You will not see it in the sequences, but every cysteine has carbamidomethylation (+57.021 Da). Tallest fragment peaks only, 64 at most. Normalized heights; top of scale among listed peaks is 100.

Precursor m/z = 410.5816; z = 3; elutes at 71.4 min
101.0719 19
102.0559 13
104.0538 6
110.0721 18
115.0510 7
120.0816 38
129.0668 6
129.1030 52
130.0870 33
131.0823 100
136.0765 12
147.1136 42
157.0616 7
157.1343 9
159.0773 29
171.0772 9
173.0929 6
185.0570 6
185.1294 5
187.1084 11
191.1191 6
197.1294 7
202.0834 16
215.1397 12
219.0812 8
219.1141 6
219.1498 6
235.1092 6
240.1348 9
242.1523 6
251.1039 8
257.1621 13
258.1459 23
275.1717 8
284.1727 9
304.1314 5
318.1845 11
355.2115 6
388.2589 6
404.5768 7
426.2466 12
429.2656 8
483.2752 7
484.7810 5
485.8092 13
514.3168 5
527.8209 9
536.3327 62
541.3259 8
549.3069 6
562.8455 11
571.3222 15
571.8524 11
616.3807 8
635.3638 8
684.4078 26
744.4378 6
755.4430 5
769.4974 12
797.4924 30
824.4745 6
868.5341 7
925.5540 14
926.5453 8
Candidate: SATLRAELLQK [0.99]
Theoretical neutral mass: 1228.7139 Da; Precursor error: +7.3 ppm; Explained intensity: 55%; Species: Homo sapiens; Precursor neutral mass: 1228.723 Da; Order not shown by the fragments: R5-L8
Annotation: 101.07 = immonium Q, 102.06 = immonium E, 129.10 = y1-H2O, 130.09 = y1-NH3, 131.08 = a2, 147.11 = y1, 159.08 = b2, 173.09 = internal AT, 197.13 = internal TL-H2O, 215.14 = internal TL, 242.15 = internal LQ, 257.16 = y2-H2O, 258.15 = y2-NH3, 275.17 = y2, 388.26 = y3, 404.58 = prec-H2O+++, 429.27 = y7++, 485.81 = y8++, 527.82 = y9-NH3++, 536.33 = y9++, 562.85 = y10-H2O++, 571.85 = y10++, 824.47 = b8-H2O

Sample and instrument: Organism of origin: Homo sapiens. Experimental condition: method: Q Exactive, LC-MS/MS. Enzyme used for proteolysis: trypsin. Peptides were fragmented with HCD.